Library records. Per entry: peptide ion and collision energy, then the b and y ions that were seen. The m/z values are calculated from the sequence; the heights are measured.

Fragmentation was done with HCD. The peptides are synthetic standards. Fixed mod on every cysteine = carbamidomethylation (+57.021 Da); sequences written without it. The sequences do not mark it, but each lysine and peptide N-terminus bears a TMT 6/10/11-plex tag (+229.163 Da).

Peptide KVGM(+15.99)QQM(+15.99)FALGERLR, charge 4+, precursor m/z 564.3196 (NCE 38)
(175.12 100%) [y1+]
(222.66 66%) [y3++]
(287.18 8%) [y4++]
(288.20 24%) [y2+]
(294.22 50%) [b1++]
(315.69 21%) [y5++]
(343.75 26%) [b2++]
(372.26 39%) [b3++]
(407.75 24%) [y7++]
(444.30 8%) [y3+]
(445.78 34%) [b4++]
(481.28 32%) [y8++]
(509.81 58%) [b5++]
(573.35 11%) [y4+]
(573.84 39%) [b6++]
(630.37 89%) [y5+]
(647.36 18%) [b7++]
(656.36 8%) [b13+++]
(720.89 47%) [b8++]
(743.45 29%) [y6+]
(814.49 21%) [y7+]
(961.56 11%) [y8+]

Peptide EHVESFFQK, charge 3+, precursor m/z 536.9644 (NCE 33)
(248.64 19%) [b2++]
(252.67 5%) [y2++]
(298.17 27%) [b3++]
(326.21 13%) [y3++]
(359.21 12%) [b1+]
(362.70 57%) [b4++]
(376.28 85%) [y1+]
(406.21 87%) [b5++]
(479.75 11%) [b6++]
(496.27 94%) [b2+]
(504.33 100%) [y2+]
(553.28 4%) [b7++]
(595.34 23%) [b3+]
(651.40 78%) [y3+]
(724.38 19%) [b4+]
(798.47 14%) [y4+]
(811.41 20%) [b5+]
(885.50 20%) [y5+]
(958.48 11%) [b6+]
(1014.55 5%) [y6+]
(1105.55 2%) [b7+]

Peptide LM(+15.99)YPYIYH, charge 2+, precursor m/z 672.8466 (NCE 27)
(156.08 100%) [y1+]
(319.14 68%) [y2+]
(343.25 13%) [b1+]
(432.22 7%) [y3+]
(490.29 4%) [b2+]
(653.35 19%) [b3+]
(692.34 5%) [y5+]
(913.47 27%) [b5+]
(1026.55 56%) [b6+]
(1189.62 51%) [b7+]

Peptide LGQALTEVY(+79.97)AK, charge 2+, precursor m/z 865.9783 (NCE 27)
(343.25 100%) [b1+]
(376.28 89%) [y1+]
(400.28 35%) [b2+]
(447.31 40%) [y2+]
(528.33 71%) [b3+]
(599.37 73%) [b4+]
(690.34 53%) [y3+]
(694.85 4%) [y10++]
(712.46 95%) [b5+]
(789.41 56%) [y4+]
(813.50 44%) [b6+]
(918.45 14%) [y5+]
(942.55 35%) [b7+]
(1019.50 54%) [y6+]
(1041.61 26%) [b8+]
(1132.59 26%) [y7+]
(1203.62 24%) [y8+]
(1284.64 10%) [b9+]
(1355.68 16%) [b10+]
(1388.70 29%) [y10+]

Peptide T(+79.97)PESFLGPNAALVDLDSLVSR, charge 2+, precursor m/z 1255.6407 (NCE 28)
(175.12 4%) [y1+]
(262.15 5%) [y2+]
(361.22 3%) [y3+]
(411.18 100%) [b1+]
(561.34 33%) [y5+]
(637.28 15%) [b3+]
(676.36 3%) [y6+]
(789.45 24%) [y7+]
(871.38 4%) [b5+]
(904.47 9%) [y8+]
(984.46 18%) [b6+]
(1003.54 5%) [y9+]
(1041.49 10%) [b7+]
(1050.55 5%) [y20++]
(1116.63 4%) [y10+]
(1187.66 3%) [y11+]
(1258.70 4%) [y12+]
(1323.62 3%) [b10+]
(1394.66 3%) [b11+]
(1469.80 9%) [y14+]
(1526.82 19%) [y15+]
(1606.81 4%) [b13+]
(1639.90 6%) [y16+]
(1721.83 5%) [b14+]
(1786.97 3%) [y17+]
(1874.00 4%) [y18+]
(1949.95 3%) [b16+]

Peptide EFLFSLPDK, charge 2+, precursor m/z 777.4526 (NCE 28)
(359.21 35%) [b1+]
(376.28 99%) [y1+]
(491.30 2%) [y2+]
(506.28 26%) [b2+]
(588.36 100%) [y3+]
(619.37 43%) [b3+]
(701.44 18%) [y4+]
(766.43 41%) [b4+]
(788.47 43%) [y5+]
(853.47 29%) [b5+]
(935.54 28%) [y6+]
(966.55 41%) [b6+]
(1048.62 12%) [y7+]
(1178.63 33%) [b8+]
(1195.69 13%) [y8+]

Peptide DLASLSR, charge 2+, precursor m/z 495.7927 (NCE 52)
(175.12 66%) [y1+]
(262.15 12%) [y2+]
(345.20 100%) [b1+]
(375.24 5%) [y3+]
(458.28 67%) [b2+]
(462.27 5%) [y4+]
(529.32 56%) [b3+]
(533.30 5%) [y5+]
(616.35 24%) [b4+]
(646.39 16%) [y6+]

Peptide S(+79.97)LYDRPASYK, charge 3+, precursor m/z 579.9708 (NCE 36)
(376.28 81%) [y1+]
(397.17 26%) [b1+]
(397.73 14%) [y5++]
(475.78 94%) [y6++]
(510.25 4%) [b2+]
(533.30 14%) [y7++]
(539.34 44%) [y2+]
(614.83 24%) [y8++]
(626.37 73%) [y3+]
(671.37 14%) [y9++]
(673.32 12%) [b3+]
(697.41 40%) [y4+]
(788.34 8%) [b4+]
(794.46 100%) [y5+]

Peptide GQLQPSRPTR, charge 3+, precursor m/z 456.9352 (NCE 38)
(175.12 31%) [y1+]
(187.11 1%) [y3++]
(265.16 2%) [y4++]
(276.17 2%) [y2+]
(287.19 8%) [b1+]
(357.21 13%) [y6++]
(373.22 27%) [y3+]
(415.25 100%) [b2+]
(421.24 3%) [y7++]
(477.78 5%) [y8++]
(498.79 8%) [b7++]
(528.33 46%) [b3+]
(541.81 4%) [y9++]
(597.84 10%) [b9++]
(656.39 15%) [b4+]
(713.41 8%) [y6+]
(841.46 2%) [y7+]

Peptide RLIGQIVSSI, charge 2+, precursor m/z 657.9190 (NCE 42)
(132.10 15%) [y1+]
(219.13 24%) [y2+]
(306.17 3%) [y3+]
(386.27 9%) [b1+]
(399.26 100%) [b5++]
(455.81 43%) [b6++]
(499.36 2%) [b2+]
(505.34 22%) [b7++]
(548.86 9%) [b8++]
(592.37 2%) [b9++]
(612.44 2%) [b3+]
(669.46 8%) [b4+]
(797.52 41%) [b5+]
(910.60 14%) [b6+]
(1009.67 3%) [b7+]
(1096.70 1%) [b8+]